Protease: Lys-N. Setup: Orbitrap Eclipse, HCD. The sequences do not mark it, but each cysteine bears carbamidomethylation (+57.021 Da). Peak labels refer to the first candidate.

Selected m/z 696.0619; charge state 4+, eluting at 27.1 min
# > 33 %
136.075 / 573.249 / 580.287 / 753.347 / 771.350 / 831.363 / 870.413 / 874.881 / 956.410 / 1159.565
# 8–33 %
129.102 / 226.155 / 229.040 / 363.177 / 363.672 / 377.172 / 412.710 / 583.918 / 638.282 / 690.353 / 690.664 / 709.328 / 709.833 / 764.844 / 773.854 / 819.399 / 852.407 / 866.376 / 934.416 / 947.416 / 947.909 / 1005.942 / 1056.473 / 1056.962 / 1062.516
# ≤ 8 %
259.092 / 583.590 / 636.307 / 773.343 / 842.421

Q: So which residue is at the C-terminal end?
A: Aspartate, D.

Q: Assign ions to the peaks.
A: 690.353: y(6); 819.399: y(7); 934.416: y(8); 1062.516: y(9); 1159.565: y(10); 580.287: y(10)(2+); 709.328: y(12)(2+); 773.854: y(13)(2+); 831.363: y(14)(2+); 874.881: y(15)(2+); 583.590: y(15)(3+); 956.410: y(16)(2+); 1005.942: y(17)(2+); 1056.473: y(18)(2+); 573.249: b(5); 771.350: b(7); 870.413: b(8); 764.844: y(13)-H2O(2+); 866.376: y(15)-NH3(2+); 947.416: y(16)-H2O(2+); 947.909: y(16)-NH3(2+); 753.347: b(7)-H2O; 377.172: b(7)-H2O(2+); 852.407: b(8)-H2O; 842.421: a(8); 226.155: PK internal; 259.092: EE internal; 136.075: Imm-Y; 709.833: y(12)(2+) 13C

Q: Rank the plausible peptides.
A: KEGEEPTVYSDEEEPKDESARKND
Reliability: high

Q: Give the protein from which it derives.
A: Membrane-associated progesterone receptor component 1 (PGRMC1, O00264), residues 172 to 195.

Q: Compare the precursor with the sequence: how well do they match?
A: The calculated m/z equals 696.0638; accordingly, the error equals -2.7 ppm.